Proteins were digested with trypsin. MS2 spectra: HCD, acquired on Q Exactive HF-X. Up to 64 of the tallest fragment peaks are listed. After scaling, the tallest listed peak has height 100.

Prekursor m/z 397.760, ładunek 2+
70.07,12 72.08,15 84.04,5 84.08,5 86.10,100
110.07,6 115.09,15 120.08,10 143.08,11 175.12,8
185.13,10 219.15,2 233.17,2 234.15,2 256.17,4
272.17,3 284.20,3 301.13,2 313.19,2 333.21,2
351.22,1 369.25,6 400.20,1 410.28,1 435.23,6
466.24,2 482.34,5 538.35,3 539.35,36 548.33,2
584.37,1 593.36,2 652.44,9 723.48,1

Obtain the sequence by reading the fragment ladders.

The precursor sits at m/z 397.760 with charge 2+, so the neutral mass is 793.505 Da.

From the C-terminus, the y series, with water plus one proton (19.018) as its origin:
y1 185.13: +166.11 = R(+10.01)
y3 369.25: +184.12 = a gap that could be A + L/I
y4 482.34: +113.09 = L/I
y6 652.44: +170.10 = a gap that could be A + V, or G + L/I
y7 723.48: +71.04 = A
From: last y ion; to: whole peptide (MH+); difference: 71.03 = A

Starting from a proton (1.007), the b series reads from the N-terminus:
b2 143.08: +142.07 = tentatively A + A
b3 256.17: +113.09 = L/I
b4 313.19: +57.02 = G
b6 539.35: +226.16 = tentatively L/I + L/I
Whole peptide (MH+, less water) minus the last b ion: 237.15 = residues left unassigned

Given the precursor mass, the b ion at 539.35 and the y ion at 369.25 break bonds that are 113.08 apart: L/I
Given the precursor mass, the b ion at 539.35 and the y ion at 185.13 break bonds that are 71.04 apart: A

The peptide in the match is AALGILAR(+10.01), at 793.505 Da by calculation. These steps cannot tell L from I.

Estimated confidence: 99%
Fragment annotation:
imm L/I	86.10
a2	115.09
b2	143.08
y1	185.13
b3	256.17
int. LGI	284.20
b4	313.19
y3	369.25
y4	482.34
b6	539.35
y6	652.44
y7	723.48